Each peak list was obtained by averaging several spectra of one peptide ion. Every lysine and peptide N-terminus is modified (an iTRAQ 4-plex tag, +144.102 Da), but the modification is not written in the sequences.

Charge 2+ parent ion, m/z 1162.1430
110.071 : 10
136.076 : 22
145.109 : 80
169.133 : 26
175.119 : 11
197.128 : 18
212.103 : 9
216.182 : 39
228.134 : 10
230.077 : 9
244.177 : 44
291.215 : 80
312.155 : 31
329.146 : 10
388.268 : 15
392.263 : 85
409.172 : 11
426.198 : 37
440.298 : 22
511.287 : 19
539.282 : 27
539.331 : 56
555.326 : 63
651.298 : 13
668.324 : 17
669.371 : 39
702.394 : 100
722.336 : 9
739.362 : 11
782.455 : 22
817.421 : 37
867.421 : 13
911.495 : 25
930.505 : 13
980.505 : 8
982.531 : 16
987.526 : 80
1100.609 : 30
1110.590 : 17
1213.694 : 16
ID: VPVDNLEAQLIGLDYFTK, high
Formula: C102[13C]6H171N23[15N]2O31
Calculated mass: 2322.2715 Da
Matched intensity: 89%
Backbone bonds with an ion: 16 of 17
Peaks accounted for: 291.215 is y1, 392.263 is y2, 539.331 is y3, 702.394 is y4, 817.421 is y5, 930.505 is y6, 987.526 is y7, 1100.609 is y8, 1213.694 is y9, 244.177 is b1, 440.298 is b3, 555.326 is b4, 669.371 is b5, 782.455 is b6, 911.495 is b7, 982.531 is b8, 1110.590 is b9, 216.182 is a1, 169.133 is PV-CO internal, 197.128 is PV internal, 228.134 is NL internal, 230.077 is DN internal, 312.155 is PVD internal, 329.146 is VDN internal, 426.198 is PVDN internal, 539.282 is PVDNL internal, 668.324 is PVDNLE internal, 136.076 is imm. Y, 145.109 is whole tag

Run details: Sample: Plasmodium falciparum. Peptides were fragmented with HCD.